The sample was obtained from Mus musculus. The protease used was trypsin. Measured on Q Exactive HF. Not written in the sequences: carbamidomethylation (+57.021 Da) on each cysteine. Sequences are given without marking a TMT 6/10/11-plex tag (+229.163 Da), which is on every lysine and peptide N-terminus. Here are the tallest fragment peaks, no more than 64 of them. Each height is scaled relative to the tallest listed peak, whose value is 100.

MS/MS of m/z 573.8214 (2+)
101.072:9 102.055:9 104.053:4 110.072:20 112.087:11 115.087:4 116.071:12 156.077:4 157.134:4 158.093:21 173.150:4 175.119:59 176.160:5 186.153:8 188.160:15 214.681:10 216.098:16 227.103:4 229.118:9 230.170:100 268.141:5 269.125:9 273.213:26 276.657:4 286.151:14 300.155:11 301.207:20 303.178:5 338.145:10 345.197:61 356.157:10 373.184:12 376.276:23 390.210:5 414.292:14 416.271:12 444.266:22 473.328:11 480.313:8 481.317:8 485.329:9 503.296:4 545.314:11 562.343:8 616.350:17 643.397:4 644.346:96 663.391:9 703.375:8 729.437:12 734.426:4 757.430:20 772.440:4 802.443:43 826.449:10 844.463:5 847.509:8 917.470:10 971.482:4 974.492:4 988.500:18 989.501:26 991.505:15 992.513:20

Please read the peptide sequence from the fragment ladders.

With m/z 573.8214 and charge 2+, the precursor has a neutral mass of 1145.628 Da.

y ladder, read from the C-terminal end, beginning with water plus a proton (19.018):
y1 175.119: +156.101 = R
y2 303.178: +128.059 = Q
y3 390.210: +87.032 = S
y4 503.296: +113.086 = L/I
y6 703.375: +200.079 = a gap that may be A + E (this step gives no order)
y7 802.443: +99.068 = V
The gap from the last y ion to the whole peptide (MH+) is 344.19, which corresponds to D with the terminal +229.16

b series read N-terminus first; origin at a proton (1.007):
b1 345.197: +344.190 = D with the terminal +229.16
b2 444.266: +99.069 = V
b4 644.346: +200.080 = a gap that may be A + E (this step gives no order)
b5 757.430: +113.084 = L/I
b6 844.463: +87.033 = S
The last b ion falls 284.16 short of MH+ minus water, which corresponds to a gap that may be Q + R (this step gives no order)

Together the steps give DV[gap 200.080]LSQR, with each open stretch written as its mass. Read L as L or I.

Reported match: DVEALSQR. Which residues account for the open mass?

200.080 = EA (calculated 200.080)
Whole peptide: calculated 1145.624 Da, measured 1145.628.

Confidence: almost certain, 99%
Annotation:
175.119  y1
303.178  y2
390.210  y3
503.296  y4
703.375  y6
802.443  y7
345.197  b1
444.266  b2
644.346  b4
757.430  b5
844.463  b6
158.093  y1-NH3
286.151  y2-NH3
373.184  y3-NH3
826.449  b6-H2O
416.271  a2
545.314  a3
616.350  a4
729.437  a5
216.098  internal SQ
229.118  internal VE
300.155  internal VEA
101.072  imm. Q
102.055  imm. E
112.087  imm. R-NH3
230.170  intact tag